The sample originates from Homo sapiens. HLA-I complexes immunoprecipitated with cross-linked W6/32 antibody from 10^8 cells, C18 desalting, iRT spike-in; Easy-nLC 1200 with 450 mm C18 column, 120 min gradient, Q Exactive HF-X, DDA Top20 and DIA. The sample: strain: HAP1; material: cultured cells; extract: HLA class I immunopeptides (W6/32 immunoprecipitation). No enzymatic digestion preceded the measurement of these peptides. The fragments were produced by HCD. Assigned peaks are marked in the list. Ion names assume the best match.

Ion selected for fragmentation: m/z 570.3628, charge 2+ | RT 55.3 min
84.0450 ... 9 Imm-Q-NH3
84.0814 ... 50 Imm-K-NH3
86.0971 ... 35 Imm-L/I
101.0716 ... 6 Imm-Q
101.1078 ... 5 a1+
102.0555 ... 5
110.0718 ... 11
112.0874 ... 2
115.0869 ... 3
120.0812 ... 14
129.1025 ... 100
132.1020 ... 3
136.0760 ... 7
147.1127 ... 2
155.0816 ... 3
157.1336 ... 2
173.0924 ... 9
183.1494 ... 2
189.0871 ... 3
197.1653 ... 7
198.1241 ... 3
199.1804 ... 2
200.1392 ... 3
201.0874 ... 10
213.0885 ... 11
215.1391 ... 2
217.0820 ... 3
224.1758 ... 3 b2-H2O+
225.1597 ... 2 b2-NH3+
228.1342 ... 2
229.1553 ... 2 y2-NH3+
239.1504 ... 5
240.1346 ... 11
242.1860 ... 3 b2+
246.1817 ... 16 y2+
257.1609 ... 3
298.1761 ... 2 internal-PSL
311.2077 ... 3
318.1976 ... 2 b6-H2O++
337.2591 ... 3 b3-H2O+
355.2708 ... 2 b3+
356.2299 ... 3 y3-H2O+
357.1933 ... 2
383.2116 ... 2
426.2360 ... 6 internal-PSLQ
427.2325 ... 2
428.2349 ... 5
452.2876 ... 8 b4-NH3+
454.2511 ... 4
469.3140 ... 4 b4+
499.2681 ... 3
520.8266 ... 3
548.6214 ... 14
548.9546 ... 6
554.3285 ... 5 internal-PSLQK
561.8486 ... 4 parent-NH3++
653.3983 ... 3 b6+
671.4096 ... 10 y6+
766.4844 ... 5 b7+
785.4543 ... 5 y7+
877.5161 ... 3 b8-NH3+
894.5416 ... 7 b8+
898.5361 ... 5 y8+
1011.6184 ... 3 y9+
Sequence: KLLNPSLQKV (prob. 0.99)
PTMs: none
Intensity explained: 43%
Bonds covered: 7 of 9
Precursor neutral mass: 1138.711 Da